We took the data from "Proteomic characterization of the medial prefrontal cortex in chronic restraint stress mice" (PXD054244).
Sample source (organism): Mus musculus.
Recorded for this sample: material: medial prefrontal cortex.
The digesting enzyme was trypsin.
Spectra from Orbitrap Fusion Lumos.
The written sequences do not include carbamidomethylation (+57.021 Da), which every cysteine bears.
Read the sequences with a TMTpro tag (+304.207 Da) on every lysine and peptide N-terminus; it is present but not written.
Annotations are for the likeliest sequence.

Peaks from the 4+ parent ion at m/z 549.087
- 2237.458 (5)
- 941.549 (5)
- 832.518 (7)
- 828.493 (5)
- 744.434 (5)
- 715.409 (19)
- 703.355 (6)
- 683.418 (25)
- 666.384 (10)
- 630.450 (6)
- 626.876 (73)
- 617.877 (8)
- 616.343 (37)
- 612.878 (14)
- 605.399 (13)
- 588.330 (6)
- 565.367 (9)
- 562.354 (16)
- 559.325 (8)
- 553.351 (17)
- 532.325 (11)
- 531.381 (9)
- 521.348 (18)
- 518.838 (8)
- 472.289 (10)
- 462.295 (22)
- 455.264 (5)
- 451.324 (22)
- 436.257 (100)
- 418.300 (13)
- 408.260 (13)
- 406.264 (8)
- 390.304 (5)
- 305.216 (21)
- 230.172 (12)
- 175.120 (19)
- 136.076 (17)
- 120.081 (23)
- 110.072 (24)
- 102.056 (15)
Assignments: 175.120 = y1 | 472.289 = y4 | 559.325 = y5 | 616.343 = y6 | 715.409 = y7 | 828.493 = y8 | 462.295 = b3^2+ | 518.838 = b4^2+ | 562.354 = b5^2+ | 626.876 = b6^2+ | 683.418 = b7^2+ | 455.264 = y4-NH3 | 553.351 = b5-H2O^2+ | 102.056 = Imm-E | 305.216 = tag ion
Hits:
1. KGEISELLVGSPSIR (99%)
Calculated mass: 2192.3026 Da
Intensity explained: 45%
Protein match: BSD domain-containing protein 1 (Bsdc1, Q80Y55)
Order not fixed by the main ion series: K1-E3, P12-I14